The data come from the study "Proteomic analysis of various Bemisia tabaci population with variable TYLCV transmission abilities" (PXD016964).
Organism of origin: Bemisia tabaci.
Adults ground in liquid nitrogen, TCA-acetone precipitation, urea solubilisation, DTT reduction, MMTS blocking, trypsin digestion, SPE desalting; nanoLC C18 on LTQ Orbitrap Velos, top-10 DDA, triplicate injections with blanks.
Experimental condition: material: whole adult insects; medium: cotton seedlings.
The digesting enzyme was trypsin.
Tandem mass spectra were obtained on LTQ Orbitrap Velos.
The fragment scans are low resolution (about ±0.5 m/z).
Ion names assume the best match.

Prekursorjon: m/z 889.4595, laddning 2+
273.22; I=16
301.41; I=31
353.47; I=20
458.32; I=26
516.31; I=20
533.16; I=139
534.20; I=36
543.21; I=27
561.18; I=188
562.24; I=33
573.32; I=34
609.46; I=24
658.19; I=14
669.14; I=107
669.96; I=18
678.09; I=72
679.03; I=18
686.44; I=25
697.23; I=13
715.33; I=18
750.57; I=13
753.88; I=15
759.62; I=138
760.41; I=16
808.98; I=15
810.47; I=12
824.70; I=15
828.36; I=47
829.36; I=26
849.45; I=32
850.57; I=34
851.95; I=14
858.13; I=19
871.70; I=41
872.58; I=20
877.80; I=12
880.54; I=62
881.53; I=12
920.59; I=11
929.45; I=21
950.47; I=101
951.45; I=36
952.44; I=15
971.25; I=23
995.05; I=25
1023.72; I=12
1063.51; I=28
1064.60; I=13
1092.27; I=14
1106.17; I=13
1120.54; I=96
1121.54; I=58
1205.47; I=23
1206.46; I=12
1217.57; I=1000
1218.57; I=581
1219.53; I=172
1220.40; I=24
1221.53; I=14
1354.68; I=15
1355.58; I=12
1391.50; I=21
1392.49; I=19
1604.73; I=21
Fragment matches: 573.32 -> y4; 686.44 -> y5; 849.45 -> y6; 950.47 -> y7; 1063.51 -> y8; 1120.54 -> y9; 1217.57 -> y10; 609.46 -> y10++; 678.09 -> y11++; 759.62 -> y12++; 561.18 -> b4; 828.36 -> b7; 929.45 -> b8; 1205.47 -> b10; 1391.50 -> b11; 543.21 -> b4-H2O; 697.23 -> b6-H2O; 533.16 -> a4; 880.54 -> prec-H2O++; 562.24 -> b4 13C; 829.36 -> b7 13C; 951.45 -> y7 13C; 1064.60 -> y8 13C; 1121.54 -> y9 13C; 1206.46 -> b10 13C; 1218.57 -> y10 13C; 1392.49 -> b11 13C
Leading candidate: MEYHPGITYLWIVR [99%]
Modified residues: none; Chemical formula: C85H124N20O20S; Monoisotopic mass: 1776.9021 Da; Explained intensity: 75%; Cleavages seen: 10 of 13; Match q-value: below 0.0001; Species: Bemisia tabaci; Neutral mass: 1776.904 Da; Residues the ladder does not order: M1-E2, I12-R14